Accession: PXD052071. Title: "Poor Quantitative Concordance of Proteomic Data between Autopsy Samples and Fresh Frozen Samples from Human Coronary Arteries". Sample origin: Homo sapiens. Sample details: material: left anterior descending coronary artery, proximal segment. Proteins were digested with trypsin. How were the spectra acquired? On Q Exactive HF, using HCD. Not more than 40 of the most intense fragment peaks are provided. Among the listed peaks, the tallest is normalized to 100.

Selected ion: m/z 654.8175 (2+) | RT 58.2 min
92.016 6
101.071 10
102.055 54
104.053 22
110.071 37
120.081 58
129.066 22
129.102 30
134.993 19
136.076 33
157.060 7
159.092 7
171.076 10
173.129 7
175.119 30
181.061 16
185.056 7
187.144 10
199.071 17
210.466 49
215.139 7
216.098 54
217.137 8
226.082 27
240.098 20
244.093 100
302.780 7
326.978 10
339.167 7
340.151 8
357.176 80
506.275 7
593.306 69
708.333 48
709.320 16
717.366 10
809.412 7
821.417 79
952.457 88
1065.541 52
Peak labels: y_1 (175.119) | y_4 (506.275) | y_5 (593.306) | y_6 (708.333) | y_7 (821.417) | y_8 (952.457) | y_9 (1065.541) | b_2 (244.093) | b_3 (357.176) | b_2-H2O (226.082) | b_3-H2O (339.167) | b_3-NH3 (340.151) | a_2 (216.098) | imm. E (102.055) | imm. M (104.053)
Rank 1: NELMLN[Deamidated]SSLMR - very strong
Modifications: deamidation on N6; Precursor error: -0.7 ppm; Backbone bonds with an ion: 7 of 10; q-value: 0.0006; Protein's organism: Homo sapiens; Precursor neutral mass: 1307.620 Da; Order taken from the database: N1-E2, S8-M10